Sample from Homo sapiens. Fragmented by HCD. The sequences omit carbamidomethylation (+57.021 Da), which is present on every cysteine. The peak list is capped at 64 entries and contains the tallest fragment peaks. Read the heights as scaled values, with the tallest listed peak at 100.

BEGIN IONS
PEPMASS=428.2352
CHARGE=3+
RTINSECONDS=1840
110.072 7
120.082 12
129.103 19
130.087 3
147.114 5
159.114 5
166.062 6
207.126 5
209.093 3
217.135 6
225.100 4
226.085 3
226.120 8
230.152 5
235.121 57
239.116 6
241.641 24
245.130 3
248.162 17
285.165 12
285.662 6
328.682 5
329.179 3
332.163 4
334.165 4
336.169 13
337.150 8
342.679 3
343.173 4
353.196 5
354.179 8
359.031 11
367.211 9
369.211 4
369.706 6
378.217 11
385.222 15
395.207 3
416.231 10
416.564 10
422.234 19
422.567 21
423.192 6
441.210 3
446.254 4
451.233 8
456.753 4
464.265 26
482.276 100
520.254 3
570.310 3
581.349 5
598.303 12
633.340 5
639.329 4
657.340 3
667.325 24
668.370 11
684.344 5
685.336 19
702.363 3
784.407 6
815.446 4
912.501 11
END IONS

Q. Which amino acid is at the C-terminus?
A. Lysine (K).

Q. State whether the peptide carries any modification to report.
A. No, nothing to report.

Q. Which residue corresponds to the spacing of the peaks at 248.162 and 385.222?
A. Measured gap 137.060 versus residue mass 137.059: a match to histidine (H).

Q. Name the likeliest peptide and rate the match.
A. {"QNKPFSVPHTK": "near certain, 99%"}

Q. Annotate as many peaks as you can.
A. imm(H) = 110.072; imm(F) = 120.082; y1-H2O = 129.103; y1-NH3 = 130.087; y1 = 147.114; internal PH-CO = 207.126; internal PF-CO = 217.135; b2-H2O = 225.100; b2-NH3 = 226.085; b4-NH3 2+ = 226.120; y2-H2O = 230.152; internal PH = 235.121; internal HT = 239.116; y4 2+ = 241.641; internal PF = 245.130; y2 = 248.162; internal PFS = 332.163; internal PHT = 336.169; b6-H2O 2+ = 342.679; b6-NH3 2+ = 343.173; b3-H2O = 353.196; b3-NH3 = 354.179; y3-H2O = 367.211; y3 = 385.222; prec-H2O 3+ = 422.234; prec-NH3 3+ = 422.567; b4-NH3 = 451.233; y8 2+ = 456.753; y4-H2O = 464.265; y4 = 482.276; y5 = 581.349; b5-NH3 = 598.303; b6-NH3 = 685.336; b6 = 702.363; b7-NH3 = 784.407; y7 = 815.446; y8 = 912.501

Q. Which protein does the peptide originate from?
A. Transcriptional adapter 3 (TADA3, O75528), residues 302 to 312.

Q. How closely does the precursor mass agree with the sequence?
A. Taking 428.2349 as the calculated m/z, the error equals +0.6 ppm.